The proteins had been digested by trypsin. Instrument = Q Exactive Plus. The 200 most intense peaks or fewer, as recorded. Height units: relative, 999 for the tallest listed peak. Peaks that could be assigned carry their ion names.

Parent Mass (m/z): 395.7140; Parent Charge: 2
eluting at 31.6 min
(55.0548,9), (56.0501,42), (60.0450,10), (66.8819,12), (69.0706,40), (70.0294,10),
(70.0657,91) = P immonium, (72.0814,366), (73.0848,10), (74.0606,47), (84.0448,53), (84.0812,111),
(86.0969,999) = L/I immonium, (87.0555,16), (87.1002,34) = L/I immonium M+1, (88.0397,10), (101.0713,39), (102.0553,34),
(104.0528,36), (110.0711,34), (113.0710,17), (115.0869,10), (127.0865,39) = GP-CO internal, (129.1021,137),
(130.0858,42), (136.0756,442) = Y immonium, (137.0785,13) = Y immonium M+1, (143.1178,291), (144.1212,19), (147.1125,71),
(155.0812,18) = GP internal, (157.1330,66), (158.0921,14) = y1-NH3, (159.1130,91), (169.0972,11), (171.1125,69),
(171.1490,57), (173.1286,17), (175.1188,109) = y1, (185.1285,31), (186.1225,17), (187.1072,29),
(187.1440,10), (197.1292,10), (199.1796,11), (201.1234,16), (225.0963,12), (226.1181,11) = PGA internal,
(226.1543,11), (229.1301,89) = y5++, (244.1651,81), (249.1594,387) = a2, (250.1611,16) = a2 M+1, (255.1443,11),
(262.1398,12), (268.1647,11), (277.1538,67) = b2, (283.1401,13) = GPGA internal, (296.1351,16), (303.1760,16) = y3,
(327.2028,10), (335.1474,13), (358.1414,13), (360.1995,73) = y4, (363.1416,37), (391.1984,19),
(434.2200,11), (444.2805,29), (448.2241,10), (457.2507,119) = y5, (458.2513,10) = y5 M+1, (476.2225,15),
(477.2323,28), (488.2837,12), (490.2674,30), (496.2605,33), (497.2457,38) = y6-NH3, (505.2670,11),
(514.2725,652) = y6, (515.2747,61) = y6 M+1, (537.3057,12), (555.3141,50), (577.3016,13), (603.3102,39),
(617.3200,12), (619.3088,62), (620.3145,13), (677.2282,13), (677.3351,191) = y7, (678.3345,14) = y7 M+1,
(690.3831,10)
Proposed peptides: {"IYGPGAGR": 0.99}
Elemental formula: C35H55N11O10; Calculated mass: 789.4133 Da; Precursor mass error: +0.1 ppm; Neutral mass: 789.413 Da